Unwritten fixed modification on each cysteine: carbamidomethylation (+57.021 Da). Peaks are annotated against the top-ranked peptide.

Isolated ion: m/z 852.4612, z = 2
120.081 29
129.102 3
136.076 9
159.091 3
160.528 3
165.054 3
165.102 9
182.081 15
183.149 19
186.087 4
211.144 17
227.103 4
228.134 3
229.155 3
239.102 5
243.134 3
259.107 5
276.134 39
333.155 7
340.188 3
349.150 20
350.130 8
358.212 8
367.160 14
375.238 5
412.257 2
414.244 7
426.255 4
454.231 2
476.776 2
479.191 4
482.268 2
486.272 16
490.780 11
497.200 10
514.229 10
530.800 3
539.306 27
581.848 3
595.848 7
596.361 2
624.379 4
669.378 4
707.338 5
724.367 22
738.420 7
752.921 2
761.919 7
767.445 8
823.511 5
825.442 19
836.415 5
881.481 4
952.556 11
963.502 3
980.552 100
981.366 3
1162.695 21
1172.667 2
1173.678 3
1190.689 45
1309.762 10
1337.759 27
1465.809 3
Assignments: Imm-F at 120.08, a2 at 129.10, Imm-Y at 136.08, y1 at 182.08, int. PI-CO at 183.15, int. QG at 186.09, int. PI at 211.14, int. EP at 227.10, int. IN at 228.13, y2 at 239.10, int. LE at 243.13, int. FQ at 276.13, int. FQG at 333.16, int. LEP at 340.19, y3-H2O at 349.15, y3-NH3 at 350.13, int. PIF at 358.21, y3 at 367.16, b4 at 414.24, b8++ at 426.26, int. NLEP at 454.23, b9-NH3++ at 482.27, int. PIFQ at 486.27, b9++ at 490.78, y4-NH3 at 497.20, y4 at 514.23, b10-NH3++ at 530.80, b10++ at 539.31, b11++ at 595.85, b6 at 624.38, b12++ at 669.38, y6-NH3 at 707.34, y6 at 724.37, b7 at 738.42, b14-H2O++ at 752.92, b14++ at 761.92, a9 at 952.56, b9 at 980.55, a11 at 1162.70, b11-H2O at 1172.67, b11-NH3 at 1173.68, b11 at 1190.69, a12 at 1309.76, b12 at 1337.76, b13 at 1465.81
First choice: VGTRPINLEPIFQGY
Confidence: 0.99
Modifications: none; Molecular formula: C79H122N20O22; Monoisotopic mass: 1702.9043 Da; Explained intensity: 87%; Bonds covered: 10 of 14; Species: Homo sapiens; Order not shown by the fragments: V1-R4, P5-I6

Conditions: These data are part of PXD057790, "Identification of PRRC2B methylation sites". Sample species: Homo sapiens. Recorded for this sample: strain: HEK 293T; extract: chymotrypsin digest. The enzyme used for digestion was chymotrypsin. Instrument: Q Exactive (fragmentation by HCD).